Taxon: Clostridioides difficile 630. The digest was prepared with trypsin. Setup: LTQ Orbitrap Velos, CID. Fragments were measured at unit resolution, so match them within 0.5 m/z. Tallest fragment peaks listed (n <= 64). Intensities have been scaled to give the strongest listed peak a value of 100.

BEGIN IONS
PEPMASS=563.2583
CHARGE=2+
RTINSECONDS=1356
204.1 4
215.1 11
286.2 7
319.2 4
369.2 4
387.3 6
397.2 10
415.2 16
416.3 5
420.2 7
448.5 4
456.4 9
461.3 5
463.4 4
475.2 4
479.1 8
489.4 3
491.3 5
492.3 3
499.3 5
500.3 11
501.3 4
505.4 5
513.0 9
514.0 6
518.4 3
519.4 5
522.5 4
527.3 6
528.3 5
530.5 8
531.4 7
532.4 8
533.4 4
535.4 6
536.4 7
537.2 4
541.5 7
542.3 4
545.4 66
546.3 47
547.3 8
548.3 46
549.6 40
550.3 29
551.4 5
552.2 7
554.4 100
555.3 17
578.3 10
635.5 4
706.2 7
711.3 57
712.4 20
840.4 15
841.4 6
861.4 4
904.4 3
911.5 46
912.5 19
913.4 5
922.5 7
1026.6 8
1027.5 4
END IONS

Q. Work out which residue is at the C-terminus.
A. Lysine, symbol K.

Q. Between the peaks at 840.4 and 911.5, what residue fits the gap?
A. The gap equals 71.1 and corresponds to alanine (A), which has a residue mass of 71.0.

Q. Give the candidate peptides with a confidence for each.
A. {"VDAEYGATDGK": 0.99}

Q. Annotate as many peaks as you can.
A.
* 204.1 = y_2
* 319.2 = y_3
* 420.2 = y_4
* 491.3 = y_5
* 548.3 = y_6
* 711.3 = y_7
* 840.4 = y_8
* 911.5 = y_9
* 456.4 = y_9^2
* 1026.6 = y_10
* 215.1 = b_2
* 286.2 = b_3
* 415.2 = b_4
* 578.3 = b_5
* 706.2 = b_7
* 922.5 = b_9
* 397.2 = b_4-H2O
* 904.4 = b_9-H2O
* 387.3 = a_4
* 550.3 = a_5
* 554.4 = p-H2O^2
* 416.3 = b_4 M+1
* 712.4 = y_7 M+1
* 841.4 = y_8 M+1
* 912.5 = y_9 M+1
* 1027.5 = y_10 M+1

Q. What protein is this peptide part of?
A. Rubrerythrin (CD630_15240, Q18C45), residues 128 to 138; it is shared, with other genes numbering 1.

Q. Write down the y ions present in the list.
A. y2, y3, y4, y5, y6, y7, y8, y9 and y10.